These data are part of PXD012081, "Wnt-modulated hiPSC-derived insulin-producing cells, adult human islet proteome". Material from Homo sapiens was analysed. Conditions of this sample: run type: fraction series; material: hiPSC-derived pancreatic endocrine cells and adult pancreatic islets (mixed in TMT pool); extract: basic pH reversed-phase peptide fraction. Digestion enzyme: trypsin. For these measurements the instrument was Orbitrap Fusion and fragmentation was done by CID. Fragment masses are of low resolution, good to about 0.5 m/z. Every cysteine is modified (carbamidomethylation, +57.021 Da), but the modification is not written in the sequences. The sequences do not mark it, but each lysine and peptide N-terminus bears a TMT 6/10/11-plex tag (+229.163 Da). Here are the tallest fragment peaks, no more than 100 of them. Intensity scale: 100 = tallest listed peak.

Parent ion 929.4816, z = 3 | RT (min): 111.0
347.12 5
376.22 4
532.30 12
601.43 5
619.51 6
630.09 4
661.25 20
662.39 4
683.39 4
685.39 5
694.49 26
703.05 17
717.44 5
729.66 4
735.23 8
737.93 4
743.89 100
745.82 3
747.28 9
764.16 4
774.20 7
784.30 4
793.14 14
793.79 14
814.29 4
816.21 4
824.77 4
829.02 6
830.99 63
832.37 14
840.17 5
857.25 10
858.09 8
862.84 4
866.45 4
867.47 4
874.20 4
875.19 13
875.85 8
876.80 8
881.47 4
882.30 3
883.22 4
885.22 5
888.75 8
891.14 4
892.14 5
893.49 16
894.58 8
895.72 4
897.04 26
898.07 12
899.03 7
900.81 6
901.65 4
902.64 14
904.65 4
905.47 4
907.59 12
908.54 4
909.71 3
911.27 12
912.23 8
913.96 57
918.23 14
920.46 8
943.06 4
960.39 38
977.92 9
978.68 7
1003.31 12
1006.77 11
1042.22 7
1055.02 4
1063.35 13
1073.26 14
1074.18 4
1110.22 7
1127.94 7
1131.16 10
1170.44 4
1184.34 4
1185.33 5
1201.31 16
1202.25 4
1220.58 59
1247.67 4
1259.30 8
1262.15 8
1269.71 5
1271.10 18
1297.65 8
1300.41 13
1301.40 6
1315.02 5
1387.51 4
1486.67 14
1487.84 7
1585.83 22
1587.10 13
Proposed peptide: M[Oxidation]ELQQQQQQVVQLEGLENATAR
Match confidence: 99%
Mods: oxidation on M1 | Molecular formula: C113[13C]4H197N34[15N]O41S | Theoretical neutral mass: 2785.4231 Da | Precursor error: -0.1 ppm | Protein's organism: Homo sapiens | Order not shown by the fragments: M1-Q4, N18-A19, A21-R22
Marked peaks: 347.12 = y3 | 661.25 = y6 | 662.39 = y6 isotope | 743.89 = b10++ | 747.28 = b4 | 764.16 = y14++ | 774.20 = y7 | 793.79 = b11++ | 830.99 = y8 | 857.25 = b12++ or b5-H2O | 875.19 = b5 | 913.96 = b13++ | 960.39 = y9 | 1003.31 = b6 | 1006.77 = b15++ | 1063.35 = b16++ | 1073.26 = y10 | 1074.18 = y10 isotope | 1127.94 = b17++ | 1131.16 = b7 | 1201.31 = y11 | 1202.25 = y11 isotope | 1220.58 = b19++ | 1259.30 = b8 | 1271.10 = b20++ | 1297.65 = b21-H2O++ | 1300.41 = y12 | 1301.40 = y12 isotope | 1387.51 = b9 | 1486.67 = b10 | 1487.84 = b10 isotope | 1585.83 = b11